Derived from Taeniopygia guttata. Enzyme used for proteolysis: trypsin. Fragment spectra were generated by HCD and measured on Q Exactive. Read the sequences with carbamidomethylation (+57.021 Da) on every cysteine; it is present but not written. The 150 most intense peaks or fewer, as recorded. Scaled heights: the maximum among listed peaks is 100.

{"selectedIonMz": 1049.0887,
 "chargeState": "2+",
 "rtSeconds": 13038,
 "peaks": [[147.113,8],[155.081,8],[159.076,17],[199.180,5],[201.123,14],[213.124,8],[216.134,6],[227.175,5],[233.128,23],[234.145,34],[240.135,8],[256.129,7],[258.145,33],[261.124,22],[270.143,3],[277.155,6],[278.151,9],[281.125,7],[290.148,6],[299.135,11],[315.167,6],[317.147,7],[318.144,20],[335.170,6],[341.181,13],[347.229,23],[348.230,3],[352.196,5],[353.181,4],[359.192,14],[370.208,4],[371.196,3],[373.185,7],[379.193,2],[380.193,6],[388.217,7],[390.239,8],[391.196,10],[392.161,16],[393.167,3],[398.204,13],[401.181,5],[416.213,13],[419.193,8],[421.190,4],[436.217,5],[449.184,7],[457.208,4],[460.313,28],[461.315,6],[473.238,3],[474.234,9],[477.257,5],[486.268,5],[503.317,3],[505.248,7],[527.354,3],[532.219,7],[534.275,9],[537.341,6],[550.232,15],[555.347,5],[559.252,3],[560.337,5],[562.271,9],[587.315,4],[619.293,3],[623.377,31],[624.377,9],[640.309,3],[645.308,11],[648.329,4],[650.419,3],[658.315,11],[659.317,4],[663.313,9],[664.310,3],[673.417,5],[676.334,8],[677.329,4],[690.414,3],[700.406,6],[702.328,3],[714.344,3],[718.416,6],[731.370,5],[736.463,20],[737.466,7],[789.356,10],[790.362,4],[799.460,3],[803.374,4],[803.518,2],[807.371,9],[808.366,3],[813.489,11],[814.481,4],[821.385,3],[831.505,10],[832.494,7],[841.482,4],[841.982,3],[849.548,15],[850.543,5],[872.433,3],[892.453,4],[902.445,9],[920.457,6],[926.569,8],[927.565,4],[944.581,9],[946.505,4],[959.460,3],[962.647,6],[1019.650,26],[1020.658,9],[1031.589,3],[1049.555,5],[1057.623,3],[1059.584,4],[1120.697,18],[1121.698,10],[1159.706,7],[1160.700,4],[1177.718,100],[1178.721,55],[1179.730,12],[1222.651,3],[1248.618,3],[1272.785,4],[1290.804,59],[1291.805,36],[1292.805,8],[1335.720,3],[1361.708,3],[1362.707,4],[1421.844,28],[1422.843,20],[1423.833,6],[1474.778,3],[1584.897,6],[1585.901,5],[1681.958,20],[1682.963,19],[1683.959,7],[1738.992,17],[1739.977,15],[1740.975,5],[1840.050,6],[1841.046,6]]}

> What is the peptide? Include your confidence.
TGVTGPYMLGTGLLLYLLSK (0.99)

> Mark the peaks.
[(147.113, "y1"), (234.145, "y2"), (347.229, "y3"), (460.313, "y4"), (623.377, "y5"), (736.463, "y6"), (849.548, "y7"), (1019.650, "y9"), (1120.697, "y10"), (1177.718, "y11"), (1290.804, "y12"), (1421.844, "y13"), (1584.897, "y14"), (1681.958, "y15"), (841.482, "y15(2+)"), (1738.992, "y16"), (159.076, "b2"), (258.145, "b3"), (359.192, "b4"), (416.213, "b5"), (676.334, "b7"), (807.371, "b8"), (920.457, "b9"), (1361.708, "b14"), (216.134, "y2-H2O"), (1159.706, "y11-H2O"), (1272.785, "y12-H2O"), (240.135, "b3-H2O"), (341.181, "b4-H2O"), (398.204, "b5-H2O"), (658.315, "b7-H2O"), (789.356, "b8-H2O"), (902.445, "b9-H2O"), (959.460, "b10-H2O"), (388.217, "a5"), (155.081, "GP internal"), (199.180, "LL-CO internal"), (201.123, "VT internal"), (227.175, "LL internal"), (233.128, "PY-CO internal"), (256.129, "TGP internal"), (261.124, "PY internal"), (277.155, "LY internal"), (315.167, "GVTG internal"), (318.144, "GPY internal"), (390.239, "LLY internal"), (392.161, "PYM internal"), (419.193, "TGPY internal"), (449.184, "GPYM internal"), (505.248, "PYML internal"), (562.271, "PYMLG internal"), (663.313, "PYMLGT internal"), (348.230, "y3 iso1"), (393.167, "PYM internal iso1"), (461.315, "y4 iso1"), (624.377, "y5 iso1"), (659.317, "b7-H2O iso1"), (737.466, "y6 iso1"), (790.362, "b8-H2O iso1"), (841.982, "y15(2+) iso1"), (1020.658, "y9 iso1"), (1121.698, "y10 iso1"), (1160.700, "y11-H2O iso1"), (1178.721, "y11 iso1"), (1179.730, "y11 iso2"), (1291.805, "y12 iso1"), (1292.805, "y12 iso2"), (1362.707, "b14 iso1"), (1422.843, "y13 iso1"), (1585.901, "y14 iso1"), (1682.963, "y15 iso1"), (1683.959, "y15 iso2")]